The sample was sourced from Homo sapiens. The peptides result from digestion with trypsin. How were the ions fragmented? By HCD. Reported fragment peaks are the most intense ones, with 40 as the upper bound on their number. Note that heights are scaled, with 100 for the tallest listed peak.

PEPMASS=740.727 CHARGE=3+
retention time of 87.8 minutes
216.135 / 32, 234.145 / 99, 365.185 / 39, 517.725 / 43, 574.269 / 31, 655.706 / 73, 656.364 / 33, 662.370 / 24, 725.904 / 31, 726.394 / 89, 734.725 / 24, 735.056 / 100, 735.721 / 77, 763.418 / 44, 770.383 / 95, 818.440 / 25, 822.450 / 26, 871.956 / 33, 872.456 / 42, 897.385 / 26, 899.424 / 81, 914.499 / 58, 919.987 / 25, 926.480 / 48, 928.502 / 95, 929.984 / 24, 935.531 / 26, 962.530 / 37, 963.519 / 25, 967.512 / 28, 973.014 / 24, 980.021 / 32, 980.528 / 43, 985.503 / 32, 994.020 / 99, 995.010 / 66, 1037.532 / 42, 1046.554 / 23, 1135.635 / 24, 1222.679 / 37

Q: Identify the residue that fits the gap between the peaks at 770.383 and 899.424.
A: The difference is 129.041, which corresponds to glutamate (E), residue mass 129.043.

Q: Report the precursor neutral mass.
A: 2219.159 Da, from (m/z − 1.00728) × 3.

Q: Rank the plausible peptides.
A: (carb)-NLRDIDEVSSLLRTSIMSK, 99%

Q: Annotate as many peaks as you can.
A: y2-H2O (216.135) | y2 (234.145) | y3 (365.185) | y13 2+ (725.904) | precursor-H2O 3+ (734.725) | precursor-NH3 3+ (735.056) | b6 (770.383) | y7 (822.450) | b15 2+ (871.956) | b15 2+ 13C (872.456) | b7 (899.424) | b16-NH3 2+ (919.987) | b16 2+ (928.502) | y8 (935.531) | b17-NH3 2+ (985.503) | b17 2+ (994.020) | b18 2+ (1037.532) | y10 (1135.635) | y11 (1222.679)